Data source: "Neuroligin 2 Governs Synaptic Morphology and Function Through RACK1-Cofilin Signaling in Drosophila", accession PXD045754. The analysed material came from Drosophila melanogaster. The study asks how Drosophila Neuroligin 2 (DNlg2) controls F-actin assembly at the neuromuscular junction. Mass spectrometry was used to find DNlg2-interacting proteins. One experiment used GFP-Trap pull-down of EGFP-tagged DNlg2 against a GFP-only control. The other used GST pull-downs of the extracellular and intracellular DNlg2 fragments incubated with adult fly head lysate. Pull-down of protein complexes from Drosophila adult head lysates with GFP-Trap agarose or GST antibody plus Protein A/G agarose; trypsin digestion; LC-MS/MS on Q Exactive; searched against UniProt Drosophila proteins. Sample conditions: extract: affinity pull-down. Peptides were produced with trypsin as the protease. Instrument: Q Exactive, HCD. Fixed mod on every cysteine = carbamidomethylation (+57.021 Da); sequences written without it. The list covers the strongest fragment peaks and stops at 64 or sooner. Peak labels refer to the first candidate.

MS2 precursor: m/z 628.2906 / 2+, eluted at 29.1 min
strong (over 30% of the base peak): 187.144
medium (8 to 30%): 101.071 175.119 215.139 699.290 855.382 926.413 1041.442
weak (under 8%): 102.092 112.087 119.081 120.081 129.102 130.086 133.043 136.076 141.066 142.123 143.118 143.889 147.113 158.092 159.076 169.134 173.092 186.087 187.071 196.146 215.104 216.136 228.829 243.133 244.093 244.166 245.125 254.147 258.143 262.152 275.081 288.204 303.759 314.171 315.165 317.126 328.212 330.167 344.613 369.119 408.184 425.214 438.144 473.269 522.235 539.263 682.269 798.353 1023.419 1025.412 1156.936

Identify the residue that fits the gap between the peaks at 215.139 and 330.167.
Subtraction gives 115.028, which matches the residue mass of aspartate (D) (115.027).

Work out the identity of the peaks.
175.119 = y1 | 262.152 = y2 | 425.214 = y3 | 539.263 = y4 | 699.290 = y5 | 798.353 = y6 | 855.382 = y7 | 926.413 = y8 | 1041.442 = y9 | 215.139 = b2 | 330.167 = b3 | 158.092 = y1-17 | 245.125 = y2-17 | 408.184 = y3-17 | 522.235 = y4-17 | 682.269 = y5-17 | 187.144 = a2 | 159.076 = int(DA-28) | 187.071 = int(DA) | 244.093 = int(DAG) | 275.081 = int(CN) | 317.126 = int(GVC) | 438.144 = int(CNY) | 112.087 = immonium R-17 | 133.043 = immonium C(cam) | 136.076 = immonium Y

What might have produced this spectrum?
1) TIDAGVCNYSR - 0.99

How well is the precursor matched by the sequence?
Theoretical m/z = 628.2904, thus error = +0.3 ppm.

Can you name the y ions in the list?
y1, y2, y3, y4, y5, y6, y7, y8 and y9.